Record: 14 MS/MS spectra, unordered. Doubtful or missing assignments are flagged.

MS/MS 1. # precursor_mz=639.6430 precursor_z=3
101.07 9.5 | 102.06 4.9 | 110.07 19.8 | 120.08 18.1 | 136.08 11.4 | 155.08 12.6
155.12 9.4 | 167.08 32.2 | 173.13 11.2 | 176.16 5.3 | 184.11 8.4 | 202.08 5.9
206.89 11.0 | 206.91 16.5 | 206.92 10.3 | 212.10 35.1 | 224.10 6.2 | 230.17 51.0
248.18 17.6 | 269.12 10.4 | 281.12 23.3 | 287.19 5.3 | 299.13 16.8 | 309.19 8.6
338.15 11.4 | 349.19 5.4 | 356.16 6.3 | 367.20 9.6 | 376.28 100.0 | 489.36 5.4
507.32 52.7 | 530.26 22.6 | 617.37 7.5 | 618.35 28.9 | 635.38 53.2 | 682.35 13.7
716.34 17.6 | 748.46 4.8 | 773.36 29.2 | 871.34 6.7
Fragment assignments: y1 +K[+229.1629] at 376.28, y2 +M at 507.32, y3 +Q at 635.38, y4 +I at 748.46, b1 +[+229.1629]-G at 287.19, b5 at 871.34, y3-H2O at 617.37, y3-NH3 at 618.35, b3-H3PO4 at 530.26, b4-H3PO4 at 716.34, b5-H3PO4 at 773.36, int(GP) at 155.08, int(PN-CO) at 184.11, int(NS) at 202.08, int(PN) at 212.10, int(GPN) at 269.12, int(PNS-H2O) at 281.12, int(PNS) at 299.13, int(GPNS) at 356.16, imm Q at 101.07, intact tag at 230.17
Interpretation: [+229.1629]-GC[+57.0215]T[+79.9663]WGPNSIQMK[+229.1629] (0.99)
Modifications: a TMT 6/10/11-plex tag on the N-terminus, carbamidomethylation on C2, phosphorylation on T3 and a TMT 6/10/11-plex tag on K12; Formula: C74[13C]8H132N19[15N]2O25PS2

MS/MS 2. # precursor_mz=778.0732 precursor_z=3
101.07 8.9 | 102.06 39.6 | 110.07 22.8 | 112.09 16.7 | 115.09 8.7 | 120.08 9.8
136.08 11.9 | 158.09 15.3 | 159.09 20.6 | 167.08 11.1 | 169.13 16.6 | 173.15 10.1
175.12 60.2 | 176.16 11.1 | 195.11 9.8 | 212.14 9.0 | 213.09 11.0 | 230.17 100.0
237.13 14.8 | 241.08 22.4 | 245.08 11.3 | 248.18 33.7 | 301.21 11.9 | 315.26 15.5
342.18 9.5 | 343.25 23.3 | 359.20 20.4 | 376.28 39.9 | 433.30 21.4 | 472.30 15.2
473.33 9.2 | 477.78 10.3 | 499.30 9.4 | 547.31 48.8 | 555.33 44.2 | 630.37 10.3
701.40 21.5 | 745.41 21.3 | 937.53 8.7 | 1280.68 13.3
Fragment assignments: no ion series assigned
Interpretation: not identified

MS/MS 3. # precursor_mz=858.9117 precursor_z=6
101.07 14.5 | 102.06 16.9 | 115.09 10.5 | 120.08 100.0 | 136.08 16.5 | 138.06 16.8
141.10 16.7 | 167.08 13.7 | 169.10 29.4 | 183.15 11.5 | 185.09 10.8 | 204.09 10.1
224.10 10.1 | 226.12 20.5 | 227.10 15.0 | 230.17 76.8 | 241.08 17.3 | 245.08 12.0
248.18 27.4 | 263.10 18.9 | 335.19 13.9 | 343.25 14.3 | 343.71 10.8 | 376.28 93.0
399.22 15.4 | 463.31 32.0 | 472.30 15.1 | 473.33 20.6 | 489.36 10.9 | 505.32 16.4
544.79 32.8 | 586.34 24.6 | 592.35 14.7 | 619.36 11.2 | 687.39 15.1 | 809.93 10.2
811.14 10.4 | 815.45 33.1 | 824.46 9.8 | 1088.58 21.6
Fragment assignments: no ion series assigned
Interpretation: no confident match

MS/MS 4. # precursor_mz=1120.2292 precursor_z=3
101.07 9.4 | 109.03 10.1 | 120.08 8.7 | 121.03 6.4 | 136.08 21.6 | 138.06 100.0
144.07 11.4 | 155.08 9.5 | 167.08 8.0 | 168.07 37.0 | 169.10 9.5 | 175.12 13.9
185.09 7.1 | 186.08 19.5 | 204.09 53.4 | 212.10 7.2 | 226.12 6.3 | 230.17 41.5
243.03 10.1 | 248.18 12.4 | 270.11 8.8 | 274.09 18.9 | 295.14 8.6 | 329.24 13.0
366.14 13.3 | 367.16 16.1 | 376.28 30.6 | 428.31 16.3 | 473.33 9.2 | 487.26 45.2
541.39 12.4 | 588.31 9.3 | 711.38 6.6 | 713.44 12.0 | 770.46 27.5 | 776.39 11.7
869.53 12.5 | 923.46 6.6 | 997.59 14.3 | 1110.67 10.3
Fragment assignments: no ion series assigned
Interpretation: unidentified

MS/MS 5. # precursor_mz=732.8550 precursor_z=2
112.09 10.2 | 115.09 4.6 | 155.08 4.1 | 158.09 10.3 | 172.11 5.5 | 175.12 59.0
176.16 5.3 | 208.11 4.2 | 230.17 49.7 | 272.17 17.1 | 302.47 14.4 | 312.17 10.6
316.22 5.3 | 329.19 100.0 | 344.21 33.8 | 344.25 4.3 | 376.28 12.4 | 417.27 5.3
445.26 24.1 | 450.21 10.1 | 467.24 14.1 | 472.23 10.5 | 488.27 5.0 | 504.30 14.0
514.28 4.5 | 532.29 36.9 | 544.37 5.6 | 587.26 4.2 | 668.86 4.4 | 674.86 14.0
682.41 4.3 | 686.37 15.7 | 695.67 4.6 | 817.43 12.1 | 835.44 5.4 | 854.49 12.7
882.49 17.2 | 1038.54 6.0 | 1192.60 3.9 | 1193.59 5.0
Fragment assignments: y1 +R at 175.12, y3 +PG at 329.19, b1 +[+229.1629]-N at 344.21, b2 +T at 445.26, b3 +S at 532.29, b5 +PG at 686.37, b7 +PV at 882.49, y1-NH3 at 158.09, y3-NH3 at 312.17, y9-H3PO4 at 835.44, b3-H2O at 514.28, b9-H3PO4 at 1038.54, a1 at 316.22, a2 at 417.27, a3 at 504.30, a7 at 854.49, int(PG) at 155.08, imm R-NH3 at 112.09, intact tag at 230.17
Interpretation: [+229.1629]-NTSPGPVSS[+79.9663]PGR (0.95)
Modifications: a TMT 6/10/11-plex tag on the N-terminus and phosphorylation on S9; Formula: C55[13C]4H99N17[15N]O23P

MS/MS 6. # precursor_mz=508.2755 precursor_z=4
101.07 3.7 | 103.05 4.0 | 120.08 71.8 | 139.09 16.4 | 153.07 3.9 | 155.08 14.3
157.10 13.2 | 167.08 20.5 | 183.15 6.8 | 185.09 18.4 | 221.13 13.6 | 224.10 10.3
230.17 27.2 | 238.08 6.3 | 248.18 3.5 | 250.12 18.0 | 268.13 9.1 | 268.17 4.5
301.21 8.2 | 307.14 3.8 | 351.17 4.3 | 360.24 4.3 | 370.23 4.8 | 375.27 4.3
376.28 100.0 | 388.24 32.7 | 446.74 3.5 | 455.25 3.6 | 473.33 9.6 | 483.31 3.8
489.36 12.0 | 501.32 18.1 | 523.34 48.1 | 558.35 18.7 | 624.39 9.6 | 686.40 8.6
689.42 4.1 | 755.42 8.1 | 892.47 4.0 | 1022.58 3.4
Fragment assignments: no ion series assigned
Interpretation: no peptide assigned

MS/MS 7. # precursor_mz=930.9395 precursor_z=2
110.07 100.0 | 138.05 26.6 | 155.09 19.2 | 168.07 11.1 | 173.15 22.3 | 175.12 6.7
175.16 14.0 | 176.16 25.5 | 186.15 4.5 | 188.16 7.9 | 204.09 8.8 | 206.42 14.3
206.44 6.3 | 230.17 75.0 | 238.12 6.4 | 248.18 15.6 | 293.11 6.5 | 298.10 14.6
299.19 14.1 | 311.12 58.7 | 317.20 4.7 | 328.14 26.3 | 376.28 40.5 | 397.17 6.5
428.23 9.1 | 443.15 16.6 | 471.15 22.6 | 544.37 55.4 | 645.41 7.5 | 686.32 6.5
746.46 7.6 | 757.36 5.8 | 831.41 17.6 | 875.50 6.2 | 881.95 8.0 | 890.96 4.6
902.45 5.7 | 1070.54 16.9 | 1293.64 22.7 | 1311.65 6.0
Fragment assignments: y1 +K[+229.1629] at 376.28, y3 +PA at 544.37, y4 +T at 645.41, y5 +T at 746.46, y6 +E at 875.50, b1 +[+229.1629]-S[+79.9663] at 397.17, b2-H3PO4 at 428.23, b4-H3PO4 at 686.32, b5-H3PO4 at 757.36, prec-H3PO4++ at 881.95, intact tag at 230.17
Interpretation: [+229.1629]-S[+79.9663]EEEAMETTPAK[+229.1629] (0.99)
Modifications: a TMT 6/10/11-plex tag on the N-terminus, phosphorylation on S1 and a TMT 6/10/11-plex tag on K12; Formula: C69[13C]8H128N15[15N]2O31PS

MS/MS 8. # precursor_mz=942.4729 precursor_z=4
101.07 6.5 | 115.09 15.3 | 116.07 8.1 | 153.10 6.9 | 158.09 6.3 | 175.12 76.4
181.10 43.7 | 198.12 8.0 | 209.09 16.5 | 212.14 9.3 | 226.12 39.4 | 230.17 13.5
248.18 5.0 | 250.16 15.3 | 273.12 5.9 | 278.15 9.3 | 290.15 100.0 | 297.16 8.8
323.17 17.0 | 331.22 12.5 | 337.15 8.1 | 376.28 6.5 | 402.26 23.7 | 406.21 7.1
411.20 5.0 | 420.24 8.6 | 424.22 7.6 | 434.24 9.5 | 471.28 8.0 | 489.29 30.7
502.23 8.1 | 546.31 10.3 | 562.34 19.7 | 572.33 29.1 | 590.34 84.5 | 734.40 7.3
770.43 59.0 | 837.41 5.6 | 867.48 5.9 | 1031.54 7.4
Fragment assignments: no ion series assigned
Interpretation: unidentified

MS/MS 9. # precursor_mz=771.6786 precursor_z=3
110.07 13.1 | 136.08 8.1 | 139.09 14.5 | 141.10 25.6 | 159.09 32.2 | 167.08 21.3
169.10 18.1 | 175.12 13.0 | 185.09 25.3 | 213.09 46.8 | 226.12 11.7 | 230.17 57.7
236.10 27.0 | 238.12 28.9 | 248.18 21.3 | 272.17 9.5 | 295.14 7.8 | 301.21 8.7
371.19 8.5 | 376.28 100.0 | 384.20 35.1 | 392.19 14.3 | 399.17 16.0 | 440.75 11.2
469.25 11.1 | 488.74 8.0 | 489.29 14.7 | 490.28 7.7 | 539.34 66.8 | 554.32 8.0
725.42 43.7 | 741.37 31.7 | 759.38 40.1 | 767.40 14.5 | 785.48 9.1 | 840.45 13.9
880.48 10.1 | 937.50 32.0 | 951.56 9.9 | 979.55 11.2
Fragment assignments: no ion series assigned
Interpretation: not identified

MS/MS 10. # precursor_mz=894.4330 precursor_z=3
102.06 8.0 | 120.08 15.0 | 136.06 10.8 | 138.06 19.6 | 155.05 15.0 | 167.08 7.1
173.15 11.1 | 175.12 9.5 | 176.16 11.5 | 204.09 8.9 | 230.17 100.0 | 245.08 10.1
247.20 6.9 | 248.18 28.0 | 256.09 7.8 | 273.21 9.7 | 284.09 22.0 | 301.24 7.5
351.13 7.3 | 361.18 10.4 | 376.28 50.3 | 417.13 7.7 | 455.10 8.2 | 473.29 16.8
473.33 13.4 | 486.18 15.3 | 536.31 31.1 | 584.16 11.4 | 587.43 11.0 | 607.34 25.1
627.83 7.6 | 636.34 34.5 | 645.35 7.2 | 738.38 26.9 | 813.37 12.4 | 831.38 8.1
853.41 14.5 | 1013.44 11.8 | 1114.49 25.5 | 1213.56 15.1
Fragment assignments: y1 +K[+229.1629] at 376.28, y2 +C[+57.0215] at 536.31, y3 +A at 607.34, y4 +M at 738.38, y5 +D at 853.41, y6 +C[+57.0215] at 1013.44, y7 +T at 1114.49, y8 +V at 1213.56, b1 +[+229.1629]-K[+229.1629] at 587.43, y4-NH3++ at 361.18, b8-H3PO4++ at 636.34, intact tag at 230.17
Interpretation: [+229.1629]-K[+229.1629]GSS[+79.9663]NNQDVVTC[+57.0215]DMAC[+57.0215]K[+229.1629] (0.50); or [+229.1629]-K[+229.1629]GS[+79.9663]SNNQDVVTC[+57.0215]DMAC[+57.0215]K[+229.1629] (0.40)
The site of the modification is ambiguous.

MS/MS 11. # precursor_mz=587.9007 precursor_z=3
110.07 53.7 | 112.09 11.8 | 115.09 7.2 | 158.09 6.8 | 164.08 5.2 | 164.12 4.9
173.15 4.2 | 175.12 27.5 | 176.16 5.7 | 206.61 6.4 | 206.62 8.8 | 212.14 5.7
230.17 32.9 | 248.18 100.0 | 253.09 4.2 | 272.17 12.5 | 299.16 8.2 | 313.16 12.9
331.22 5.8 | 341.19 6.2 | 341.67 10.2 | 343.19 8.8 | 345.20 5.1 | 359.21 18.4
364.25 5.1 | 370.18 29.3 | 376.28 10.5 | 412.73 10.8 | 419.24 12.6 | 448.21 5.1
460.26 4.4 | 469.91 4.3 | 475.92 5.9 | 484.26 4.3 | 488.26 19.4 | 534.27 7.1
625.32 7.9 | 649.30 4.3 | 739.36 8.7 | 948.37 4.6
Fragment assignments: no ion series assigned
Interpretation: unidentified

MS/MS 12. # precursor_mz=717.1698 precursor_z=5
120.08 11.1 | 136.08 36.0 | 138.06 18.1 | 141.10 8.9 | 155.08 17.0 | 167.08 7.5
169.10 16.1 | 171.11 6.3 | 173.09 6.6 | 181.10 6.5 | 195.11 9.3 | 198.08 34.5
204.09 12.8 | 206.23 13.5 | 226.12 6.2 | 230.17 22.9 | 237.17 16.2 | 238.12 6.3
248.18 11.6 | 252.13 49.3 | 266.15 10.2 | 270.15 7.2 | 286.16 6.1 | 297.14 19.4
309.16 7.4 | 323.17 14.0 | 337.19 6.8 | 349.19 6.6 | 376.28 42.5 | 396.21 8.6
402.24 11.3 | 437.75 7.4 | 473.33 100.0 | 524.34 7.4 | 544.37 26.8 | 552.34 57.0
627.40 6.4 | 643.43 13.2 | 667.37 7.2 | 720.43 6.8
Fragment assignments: no ion series assigned
Interpretation: no reliable match

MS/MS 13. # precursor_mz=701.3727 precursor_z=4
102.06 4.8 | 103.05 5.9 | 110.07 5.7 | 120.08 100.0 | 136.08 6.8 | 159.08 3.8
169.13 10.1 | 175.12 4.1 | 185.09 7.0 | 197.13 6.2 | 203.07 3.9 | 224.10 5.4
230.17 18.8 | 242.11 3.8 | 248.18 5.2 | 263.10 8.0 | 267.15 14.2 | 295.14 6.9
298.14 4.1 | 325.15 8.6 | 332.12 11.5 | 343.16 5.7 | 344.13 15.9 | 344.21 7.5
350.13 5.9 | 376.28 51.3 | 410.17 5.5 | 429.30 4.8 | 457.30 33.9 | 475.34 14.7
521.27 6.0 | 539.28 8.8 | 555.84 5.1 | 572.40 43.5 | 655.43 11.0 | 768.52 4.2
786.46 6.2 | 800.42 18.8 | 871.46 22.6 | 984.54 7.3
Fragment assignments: no ion series assigned
Interpretation: no reliable match

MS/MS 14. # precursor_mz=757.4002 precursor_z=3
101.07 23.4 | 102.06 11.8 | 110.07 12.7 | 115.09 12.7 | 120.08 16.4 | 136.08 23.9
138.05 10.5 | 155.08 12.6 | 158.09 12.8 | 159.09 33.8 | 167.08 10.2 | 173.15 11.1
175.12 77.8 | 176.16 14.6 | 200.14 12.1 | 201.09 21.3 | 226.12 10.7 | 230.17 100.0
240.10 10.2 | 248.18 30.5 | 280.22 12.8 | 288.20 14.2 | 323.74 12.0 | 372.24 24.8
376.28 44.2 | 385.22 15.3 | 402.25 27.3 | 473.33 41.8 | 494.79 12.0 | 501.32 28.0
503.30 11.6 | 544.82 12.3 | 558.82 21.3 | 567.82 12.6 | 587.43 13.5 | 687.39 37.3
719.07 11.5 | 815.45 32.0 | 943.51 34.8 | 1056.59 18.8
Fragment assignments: y1 +R at 175.12, y2 +L at 288.20, y3 +N at 402.25, y4 +V at 501.32, y5 +W at 687.39, y6 +Q at 815.45, y7 +Q at 943.51, y8 +L at 1056.59, b1 +[+229.1629]-K[+229.1629] at 587.43, y1-NH3 at 158.09, y3-NH3 at 385.22, b3-H3PO4++ at 372.24, b5-H3PO4++ at 494.79, b6-H3PO4++ at 558.82, imm Q at 101.07, imm W at 159.09, intact tag at 230.17
Interpretation: [+229.1629]-K[+229.1629]SS[+79.9663]MNQLQQWVNLR (0.80); or [+229.1629]-K[+229.1629]S[+79.9663]SMNQLQQWVNLR (0.20)
The site of the modification is ambiguous.

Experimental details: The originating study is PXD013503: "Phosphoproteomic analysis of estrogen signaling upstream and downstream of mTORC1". The sample was prepared from Homo sapiens. Acquisition was done on Q Exactive.